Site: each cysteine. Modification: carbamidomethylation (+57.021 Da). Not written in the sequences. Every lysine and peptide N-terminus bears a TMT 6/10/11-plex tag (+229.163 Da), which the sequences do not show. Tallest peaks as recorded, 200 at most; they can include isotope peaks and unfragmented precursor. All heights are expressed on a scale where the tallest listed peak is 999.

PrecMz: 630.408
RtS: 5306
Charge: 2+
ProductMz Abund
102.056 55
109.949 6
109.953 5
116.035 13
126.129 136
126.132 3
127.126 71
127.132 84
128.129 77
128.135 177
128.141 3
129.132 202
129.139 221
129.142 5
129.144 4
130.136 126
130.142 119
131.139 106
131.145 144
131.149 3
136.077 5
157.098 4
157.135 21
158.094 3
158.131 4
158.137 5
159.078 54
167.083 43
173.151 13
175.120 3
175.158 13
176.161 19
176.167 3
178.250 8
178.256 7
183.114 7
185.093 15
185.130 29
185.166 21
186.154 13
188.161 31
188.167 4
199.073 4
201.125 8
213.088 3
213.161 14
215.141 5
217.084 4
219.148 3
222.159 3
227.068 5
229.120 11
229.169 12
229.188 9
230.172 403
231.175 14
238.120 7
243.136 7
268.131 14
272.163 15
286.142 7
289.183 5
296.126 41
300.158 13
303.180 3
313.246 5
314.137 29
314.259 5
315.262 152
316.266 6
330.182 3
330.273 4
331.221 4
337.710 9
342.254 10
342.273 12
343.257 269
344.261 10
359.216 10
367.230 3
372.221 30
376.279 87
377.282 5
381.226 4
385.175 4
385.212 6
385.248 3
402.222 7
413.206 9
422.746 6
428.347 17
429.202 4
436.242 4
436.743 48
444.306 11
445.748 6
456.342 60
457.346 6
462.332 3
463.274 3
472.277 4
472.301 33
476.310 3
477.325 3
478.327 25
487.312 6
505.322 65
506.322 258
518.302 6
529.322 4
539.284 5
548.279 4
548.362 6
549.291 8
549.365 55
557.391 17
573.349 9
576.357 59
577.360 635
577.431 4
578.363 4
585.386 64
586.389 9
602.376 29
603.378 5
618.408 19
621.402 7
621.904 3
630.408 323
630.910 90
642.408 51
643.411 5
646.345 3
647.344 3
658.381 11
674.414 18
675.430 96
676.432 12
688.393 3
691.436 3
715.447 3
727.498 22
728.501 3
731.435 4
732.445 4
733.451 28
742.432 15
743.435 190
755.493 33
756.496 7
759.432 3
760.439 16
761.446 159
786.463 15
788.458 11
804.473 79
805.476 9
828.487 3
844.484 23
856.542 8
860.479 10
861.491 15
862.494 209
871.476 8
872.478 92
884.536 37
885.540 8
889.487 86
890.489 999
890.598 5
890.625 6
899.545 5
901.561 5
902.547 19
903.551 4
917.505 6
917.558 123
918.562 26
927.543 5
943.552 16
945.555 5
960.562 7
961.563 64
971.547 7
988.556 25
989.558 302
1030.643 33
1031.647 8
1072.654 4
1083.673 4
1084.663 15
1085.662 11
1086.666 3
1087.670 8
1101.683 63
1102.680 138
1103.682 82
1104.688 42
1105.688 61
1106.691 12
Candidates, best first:
  IIEGLEK: moderate
  IIEGIEK: very low
These differ only by I and L, which have the same mass.
Neutral mass: 1258.801 Da
Assigned peaks (top candidate):
mz,ion
102.056,immonium E
126.129,tag reporter
126.132,tag reporter
127.126,tag reporter
127.132,tag reporter
128.129,tag reporter
128.135,tag reporter
128.141,tag reporter
129.132,tag reporter
129.139,tag reporter
129.142,tag reporter
129.144,tag reporter
130.136,tag reporter
130.142,tag reporter
131.139,tag reporter
131.145,tag reporter
131.149,tag reporter
230.172,intact tag
231.175,intact tag 13C
300.158,int(IEG)
315.262,a1
316.266,a1 13C
343.257,b1
344.261,b1 13C
376.279,y1
377.282,y1 13C
428.347,a2
429.202,int(EGLE)
456.342,b2
457.346,b2 13C
487.312,y2-18
505.322,y2
557.391,a3
585.386,b3
586.389,b3 13C
618.408,y3
621.402,precursor-18^2
621.904,precursor-18^2 13C
630.408,precursor^2
630.910,precursor^2 13C
642.408,b4
643.411,b4 13C
675.430,y4
676.432,y4 13C
727.498,a5
728.501,a5 13C
755.493,b5
756.496,b5 13C
786.463,y5-18
804.473,y5
805.476,y5 13C
856.542,a6
884.536,b6
885.540,b6 13C
899.545,y6-18
917.558,y6
918.562,y6 13C

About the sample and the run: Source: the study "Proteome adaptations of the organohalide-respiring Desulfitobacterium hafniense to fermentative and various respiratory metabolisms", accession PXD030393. organism=Desulfitobacterium hafniense DCB-2. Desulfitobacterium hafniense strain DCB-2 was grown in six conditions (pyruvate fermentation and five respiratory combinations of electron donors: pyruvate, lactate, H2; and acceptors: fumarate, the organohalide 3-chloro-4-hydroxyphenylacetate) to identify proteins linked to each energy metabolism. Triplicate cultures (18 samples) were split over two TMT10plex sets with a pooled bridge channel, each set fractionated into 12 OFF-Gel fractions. Sample conditions: strain: DCB-2; material: cells; extract: OFF-Gel peptide fraction; fraction: 02. Proteins were proteolysed with trypsin. Fragmentation by HCD; spectra measured on Orbitrap Fusion Lumos.